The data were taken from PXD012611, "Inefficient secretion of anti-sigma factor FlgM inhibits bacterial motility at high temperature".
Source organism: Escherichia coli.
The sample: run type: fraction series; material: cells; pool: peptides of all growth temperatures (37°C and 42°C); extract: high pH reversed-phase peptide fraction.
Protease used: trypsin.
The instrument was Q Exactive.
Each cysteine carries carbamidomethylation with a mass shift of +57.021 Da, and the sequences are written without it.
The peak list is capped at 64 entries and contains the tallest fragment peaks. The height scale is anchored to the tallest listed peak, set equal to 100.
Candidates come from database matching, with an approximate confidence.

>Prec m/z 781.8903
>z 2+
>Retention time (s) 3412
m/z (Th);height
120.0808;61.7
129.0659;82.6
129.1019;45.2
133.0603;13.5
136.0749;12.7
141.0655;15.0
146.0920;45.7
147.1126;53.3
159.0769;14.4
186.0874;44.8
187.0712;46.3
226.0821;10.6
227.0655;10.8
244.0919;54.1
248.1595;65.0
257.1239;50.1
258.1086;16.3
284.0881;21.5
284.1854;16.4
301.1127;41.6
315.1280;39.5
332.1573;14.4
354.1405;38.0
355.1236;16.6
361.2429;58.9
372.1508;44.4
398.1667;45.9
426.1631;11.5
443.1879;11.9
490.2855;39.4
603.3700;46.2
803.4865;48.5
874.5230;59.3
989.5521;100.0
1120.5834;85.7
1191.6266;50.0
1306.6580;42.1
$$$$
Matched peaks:
b2	129.0659
y1-H2O	129.1019
y1	147.1126
internal N(deam)A-CO	159.0769
internal GQ	186.0874
internal N(deam)A	187.0712
internal QN(deam)	244.0919
y2	248.1595
b3	257.1239
internal GQN(deam)	301.1127
internal QN(deam)A	315.1280
b4-H2O	354.1405
b4-NH3	355.1236
y3	361.2429
b4	372.1508
b5-NH3	426.1631
b5	443.1879
y4	490.2855
y5	603.3700
y7	803.4865
y8	874.5230
y9	989.5521
y10	1120.5834
y11	1191.6266
y12	1306.6580
Rank 1: AGQN(deam)AMDATVLEITK (highly likely)
Modified residues: deamidation on N4
Molecular formula: C65H111N17O25S
Mass error: +0.2 ppm
Matched intensity: 81%
Organism: Escherichia coli
Neutral mass: 1561.766 Da